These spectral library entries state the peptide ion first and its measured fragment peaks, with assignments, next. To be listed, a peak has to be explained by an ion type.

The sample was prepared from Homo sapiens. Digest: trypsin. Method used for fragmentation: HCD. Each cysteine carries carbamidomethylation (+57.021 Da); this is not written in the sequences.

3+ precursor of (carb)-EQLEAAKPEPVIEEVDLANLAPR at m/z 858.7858
173.056	15	b1
175.119	32	y1
197.128	15	internal PV
201.123	28	internal EV-28
227.102	15	internal PE
229.117	14	internal EV
243.133	22	internal LE
259.091	13	internal EE
272.171	73	y2
301.114	56	b2
343.208	45	y3
371.192	14	internal QLE
414.198	42	b3
456.295	16	y4
543.238	38	b4
570.336	50	y5
614.277	45	b5
641.374	71	y6
685.313	32	b6
754.459	42	y7
869.484	100	y8
968.554	42	y9
1039.508	37	b9
1097.596	36	y10
1116.568	16	b20(2+)
1208.619	14	y11-18
1226.641	39	y11
1235.625	50	b11
1339.716	20	y12
1348.713	21	b12
ID confidence: confident, 99%

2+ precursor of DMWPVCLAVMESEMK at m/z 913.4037
102.056	2	E immonium
104.053	2	M immonium
129.103	3	y1-18
130.087	2	y1-17
147.113	4	y1
157.134	3	internal LA-28
159.092	100	W immonium
169.134	15	internal PV-28
171.113	2	internal AV
185.129	3	internal LA
197.129	10	internal PV
217.083	2	internal ES
219.080	10	a2
247.075	8	b2
274.123	2	internal CL
278.154	5	y2
345.159	3	internal CLA
357.159	11	internal PVC
383.210	2	internal WPV
407.195	2	y3
433.155	6	b3
444.227	2	internal VCLA
470.244	5	internal PVCL
494.229	7	y4
530.208	5	b4
541.281	8	internal PVCLA
623.271	5	y5
640.350	7	internal PVCLAV
697.331	18	y12(2+)
754.312	15	y6
781.858	2	y13-17(2+)
790.371	10	y13(2+)
853.381	12	y7
924.417	19	y8
1037.502	11	y9
1197.533	26	y10
1296.603	8	y11
1393.656	49	y12
ID confidence: confident, 99%

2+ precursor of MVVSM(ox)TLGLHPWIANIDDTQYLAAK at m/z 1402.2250
110.072	3	H immonium
129.103	7	y1-18
136.078	6	Y immonium
147.114	11	y1
203.123	6	a2
218.151	13	y2
231.118	14	b2
289.188	35	y3
402.274	35	y4
565.340	38	y5
693.399	8	y6
794.445	31	y7
835.422	8	b8
909.482	23	y8
948.494	9	b9
1021.553	22	b10-64
1057.559	26	a10
1085.551	45	b10
1120.584	33	y20(2+)
1251.627	13	y11
1322.671	22	y12
1370.228	47	prec-64(2+)
1393.706	22	prec-17(2+)
1718.892	69	y15
1719.899	100	y15 iso1
ID confidence: probable, 95%

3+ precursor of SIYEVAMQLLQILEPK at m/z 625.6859
101.072	14	Q immonium
104.054	17	M immonium
129.103	7	y1-18
130.087	6	y1-17
136.076	36	Y immonium
147.114	12	y1
173.129	100	a2
199.181	4	internal LL-28
201.124	31	b2
226.157	7	y2-18
227.177	4	internal LL
242.150	22	internal QL
243.135	5	internal LE
244.166	70	y2
260.108	18	internal MQ
265.119	7	internal YE-28
293.114	35	internal YE
331.146	4	internal AMQ
355.197	48	y3-18
355.238	5	internal QLL
364.190	5	b3
373.208	14	y3
392.184	7	internal YEV
475.219	5	b4-18
484.281	8	internal QILE
486.294	15	y4
493.230	6	b4
574.293	8	b5-18
592.299	5	b5
599.381	18	y5
645.332	5	b6-18
663.341	12	b6
727.437	32	y6
794.382	4	b7
840.525	27	y7
953.618	11	y8
1081.669	6	y9
ID confidence: confident, 99%